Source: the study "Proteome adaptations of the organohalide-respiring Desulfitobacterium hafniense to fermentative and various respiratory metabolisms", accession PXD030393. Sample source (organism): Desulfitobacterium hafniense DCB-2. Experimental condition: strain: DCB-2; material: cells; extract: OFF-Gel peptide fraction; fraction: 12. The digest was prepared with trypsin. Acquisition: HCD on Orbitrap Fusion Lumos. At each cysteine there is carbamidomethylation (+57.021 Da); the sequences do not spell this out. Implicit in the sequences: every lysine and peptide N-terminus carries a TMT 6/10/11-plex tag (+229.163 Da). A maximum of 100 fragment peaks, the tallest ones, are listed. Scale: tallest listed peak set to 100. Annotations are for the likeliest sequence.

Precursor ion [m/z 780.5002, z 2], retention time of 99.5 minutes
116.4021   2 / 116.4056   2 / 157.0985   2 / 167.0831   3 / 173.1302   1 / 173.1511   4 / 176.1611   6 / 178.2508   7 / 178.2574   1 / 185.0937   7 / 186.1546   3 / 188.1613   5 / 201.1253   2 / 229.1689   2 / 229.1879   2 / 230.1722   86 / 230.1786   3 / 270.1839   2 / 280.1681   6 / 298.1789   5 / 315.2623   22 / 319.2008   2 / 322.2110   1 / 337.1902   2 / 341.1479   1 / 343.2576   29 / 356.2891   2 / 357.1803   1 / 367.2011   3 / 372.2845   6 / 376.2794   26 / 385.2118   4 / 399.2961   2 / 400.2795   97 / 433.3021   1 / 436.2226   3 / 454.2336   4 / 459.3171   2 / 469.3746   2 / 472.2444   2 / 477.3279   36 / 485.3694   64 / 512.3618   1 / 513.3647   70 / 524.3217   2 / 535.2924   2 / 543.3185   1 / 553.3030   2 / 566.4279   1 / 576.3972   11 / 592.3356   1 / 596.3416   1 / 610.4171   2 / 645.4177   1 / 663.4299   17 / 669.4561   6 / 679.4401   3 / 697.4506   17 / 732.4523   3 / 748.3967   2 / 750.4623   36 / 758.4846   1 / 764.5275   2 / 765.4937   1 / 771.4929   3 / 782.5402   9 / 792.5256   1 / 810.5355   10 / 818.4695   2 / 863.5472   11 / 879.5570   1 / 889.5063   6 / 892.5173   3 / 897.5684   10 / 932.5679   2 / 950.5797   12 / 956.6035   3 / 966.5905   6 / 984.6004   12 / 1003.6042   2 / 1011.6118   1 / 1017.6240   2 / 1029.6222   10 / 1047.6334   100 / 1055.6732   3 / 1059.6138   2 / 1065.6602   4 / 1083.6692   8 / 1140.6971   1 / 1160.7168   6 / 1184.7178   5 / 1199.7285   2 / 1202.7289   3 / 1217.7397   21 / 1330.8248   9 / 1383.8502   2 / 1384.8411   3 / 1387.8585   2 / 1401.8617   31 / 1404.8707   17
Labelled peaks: y8 1047.6334; b2 400.2795; intact tag 230.1722; b3 513.3647; a3 485.3694; y5 750.4623; y2 477.3279; b1 343.2576; y1 376.2794; a1 315.2623; y10 1217.7397; b5 697.4506; y4 663.4299; y7 950.5797; b8 984.6004; y3 576.3972; y6 863.5472; b6 810.5355; y8-H2O 1029.6222; b7 897.5684; a6 782.5402; b9 1083.6692; int. PS 185.0937; a5 669.4561; b8-H2O 966.5905; y9 1160.7168; int. LPS-H2O 280.1681; a2 372.2845; b10 1184.7178; int. LPS 298.1789; int. PSIS 385.2118; b9-H2O 1065.6602; a8 956.6035; b5-H2O 679.4401; a9 1055.6732; y5-H2O 732.4523; int. PS-H2O 167.0831; precursor-H2O++ 771.4929; b4 610.4171; int. PS-CO 157.0985; int. SI 201.1253; y2-H2O 459.3171; y8++ 524.3217; int. PSISS 472.2444; y7-H2O 932.5679; y10-H2O 1199.7285; b6-H2O 792.5256; y4-H2O 645.4177; b7-H2O 879.5570; int. SI-CO 173.1302
Sequence: LGLPSISSVTK (prob. 99%)
Mods: only the fixed ones
Formula: C65[13C]8H128N14[15N]2O20
Explained intensity: 83%
Backbone bonds with an ion: 10 of 10
Precursor neutral mass: 1558.986 Da
Residues the ladder does not order: none